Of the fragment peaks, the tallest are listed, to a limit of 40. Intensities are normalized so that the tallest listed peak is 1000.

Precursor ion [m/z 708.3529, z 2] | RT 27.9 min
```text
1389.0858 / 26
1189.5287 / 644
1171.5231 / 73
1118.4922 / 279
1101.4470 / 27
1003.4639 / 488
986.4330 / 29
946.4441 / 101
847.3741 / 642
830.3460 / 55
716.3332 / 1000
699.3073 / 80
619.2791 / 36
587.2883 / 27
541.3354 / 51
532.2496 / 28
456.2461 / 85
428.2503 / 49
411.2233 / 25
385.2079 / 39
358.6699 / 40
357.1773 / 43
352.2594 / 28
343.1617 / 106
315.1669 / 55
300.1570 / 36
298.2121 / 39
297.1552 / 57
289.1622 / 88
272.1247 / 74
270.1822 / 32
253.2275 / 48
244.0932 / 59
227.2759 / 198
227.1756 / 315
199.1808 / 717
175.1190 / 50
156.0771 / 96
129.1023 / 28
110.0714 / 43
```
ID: LIADGVMPSNENR
Confidence: 99%
Also possible: -
PTMs: none
Molecular formula: C58H98N18O21S
Backbone bonds with an ion: 10 of 12
Order not shown by the fragments: N10-E11
Ion assignments:
  716.3332 y(6)
  199.1808 a(2)
  1189.5287 y(11)
  847.3741 y(7)
  1003.4639 y(9)
  227.1756 b(2)
  1118.4922 y(10)
  343.1617 ADGV internal
  946.4441 y(8)
  289.1622 y(2)
  699.3073 y(6)-NH3
  272.1247 DGV internal
  1171.5231 y(11)-H2O
  244.0932 NE internal
  830.3460 y(7)-NH3
  175.1190 y(1)
  357.1773 IADG internal
  358.6699 y(6)^2
  298.2121 b(3)
  300.1570 IAD internal
  619.2791 y(5)
  986.4330 y(9)-NH3
  532.2496 y(4)

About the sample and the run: For digestion, trypsin was used. Note that fragmentation was by HCD.